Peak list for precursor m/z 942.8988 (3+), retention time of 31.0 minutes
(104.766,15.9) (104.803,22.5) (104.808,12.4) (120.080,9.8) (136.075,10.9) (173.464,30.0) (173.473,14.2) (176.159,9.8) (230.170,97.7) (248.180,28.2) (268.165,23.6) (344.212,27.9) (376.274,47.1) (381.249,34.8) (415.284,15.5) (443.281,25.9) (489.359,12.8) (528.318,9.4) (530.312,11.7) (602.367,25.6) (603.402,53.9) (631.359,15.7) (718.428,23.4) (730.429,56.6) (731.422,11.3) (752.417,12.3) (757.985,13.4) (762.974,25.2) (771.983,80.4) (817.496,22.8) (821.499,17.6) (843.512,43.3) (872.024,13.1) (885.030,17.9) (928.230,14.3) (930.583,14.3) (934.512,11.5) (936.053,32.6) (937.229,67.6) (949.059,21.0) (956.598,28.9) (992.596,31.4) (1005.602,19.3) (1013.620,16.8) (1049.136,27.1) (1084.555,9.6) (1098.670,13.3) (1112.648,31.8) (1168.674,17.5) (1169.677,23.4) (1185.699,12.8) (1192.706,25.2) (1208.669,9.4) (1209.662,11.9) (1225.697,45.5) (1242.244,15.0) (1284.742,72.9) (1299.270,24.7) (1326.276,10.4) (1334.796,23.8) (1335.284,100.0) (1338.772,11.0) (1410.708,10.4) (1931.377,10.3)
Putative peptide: [TMT6plex]-NVSTVILGATK[TMT6plex]PEQIVDNLK[TMT6plex] (confidence 99%)
Modified residues: a TMT 6/10/11-plex tag on the N-terminus, a TMT 6/10/11-plex tag on K11 and a TMT 6/10/11-plex tag on K20
Chemical formula: C118[13C]12H223N28[15N]3O37
Mass error: -3.1 ppm
Cleavages seen: 18 of 19
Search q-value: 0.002
Termini: one end was not made by the enzyme
Order not shown by the fragments: P12-E13
Peaks accounted for:
  230.170 intact tag
  771.983 b11 2+
  1284.742 y9
  937.229 p-NH3 3+
  730.429 b5
  603.402 y3
  376.274 y1
  843.512 b6
  936.053 y13 2+
  1112.648 b17 2+
  992.596 y14 2+
  956.598 b7
  344.212 b1
  1049.136 y15 2+
  443.281 b2
  762.974 b11-H2O 2+
  1192.706 y18 2+
  718.428 y4
  1169.677 b18 2+
  817.496 y5
  949.059 b14 2+
  1005.602 b15 2+
  885.030 b13 2+
  821.499 y10 2+
  1168.674 b10-NH3
  1013.620 b8
  631.359 b4
  415.284 a2
  1242.244 y19 2+
  930.583 y6
  1098.670 y16 2+
  872.024 y11 2+
  1185.699 b10
  489.359 y2
  530.312 b3

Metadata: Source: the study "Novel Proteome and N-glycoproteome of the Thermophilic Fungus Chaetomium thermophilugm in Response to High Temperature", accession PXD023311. The sample analysed here came from Thermochaetoides thermophila. The sample was digested using trypsin. The instrument was Q Exactive Plus, and the fragmentation method was HCD.